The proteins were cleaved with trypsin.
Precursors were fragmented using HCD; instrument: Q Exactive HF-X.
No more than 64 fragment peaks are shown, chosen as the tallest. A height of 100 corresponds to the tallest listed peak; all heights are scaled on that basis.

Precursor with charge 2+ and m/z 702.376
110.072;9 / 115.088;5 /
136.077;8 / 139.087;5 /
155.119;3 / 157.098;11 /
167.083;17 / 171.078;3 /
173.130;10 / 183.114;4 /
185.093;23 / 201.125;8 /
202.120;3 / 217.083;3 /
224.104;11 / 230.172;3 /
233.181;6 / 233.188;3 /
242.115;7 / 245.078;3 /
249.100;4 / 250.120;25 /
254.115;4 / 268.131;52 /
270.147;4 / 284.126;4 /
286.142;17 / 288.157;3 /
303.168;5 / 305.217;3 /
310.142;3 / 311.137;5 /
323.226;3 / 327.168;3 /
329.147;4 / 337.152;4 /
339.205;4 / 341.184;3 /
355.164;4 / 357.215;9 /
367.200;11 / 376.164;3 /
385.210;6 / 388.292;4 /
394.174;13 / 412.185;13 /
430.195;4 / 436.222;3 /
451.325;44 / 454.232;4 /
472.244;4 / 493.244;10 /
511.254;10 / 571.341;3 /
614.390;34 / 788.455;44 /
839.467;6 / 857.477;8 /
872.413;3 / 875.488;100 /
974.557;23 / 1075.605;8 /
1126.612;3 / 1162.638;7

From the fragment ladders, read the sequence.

The precursor ion at m/z 702.376 carries charge 2+, so its neutral mass is 1402.737 Da.

Reading from the C-terminal end, the y series starts at water plus a proton (19.018):
y1 451.325: +432.307 = K(+304.21)
y2 614.390: +163.065 = Y
y4 788.455: +174.065 = possibly A + C, or S + S (order not shown)
y5 875.488: +87.033 = S
y6 974.557: +99.069 = V
y7 1075.605: +101.048 = T
y8 1162.638: +87.033 = S
Intact peptide (MH+) less the final y ion: 241.11 = a stretch of undetermined residues

In the b series, reading runs from the N-terminus and begins at a proton (1.007):
b? 242.115: +241.108 = a stretch of undetermined residues
b? 329.147: +87.032 = S
b? 430.195: +101.048 = T

The steps fix [241.108 Da]STVS[174.065 Da]YK[TMTpro], where a mass stands for residues that they leave open.

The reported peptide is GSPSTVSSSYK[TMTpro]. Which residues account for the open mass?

241.108 = GSP (calculated 241.106)
174.065 = SS (calculated 174.064)
Whole peptide: calculated 1402.726 Da, measured 1402.737.

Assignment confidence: 0.99
Peak identities: imm Y at 136.08; internal SP-CO at 157.10; internal SP-H2O at 167.08; internal TV-CO at 173.13; internal TV-H2O at 183.11; internal SP at 185.09; internal TV at 201.13; b3-H2O at 224.10; b3 at 242.12; internal PST-H2O at 268.13; internal STV-H2O at 270.15; internal PST at 286.14; internal STV at 288.16; cleaved tag at 305.22; b4-H2O at 311.14; b4 at 329.15; internal PSTV at 385.21; b5-H2O at 412.19; b5 at 430.20; y1 at 451.33; internal PSTVS at 472.24; b6-H2O at 511.25; y2 at 614.39; y4 at 788.46; y5-H2O at 857.48; y5 at 875.49; y6 at 974.56; y7 at 1075.61; y8 at 1162.64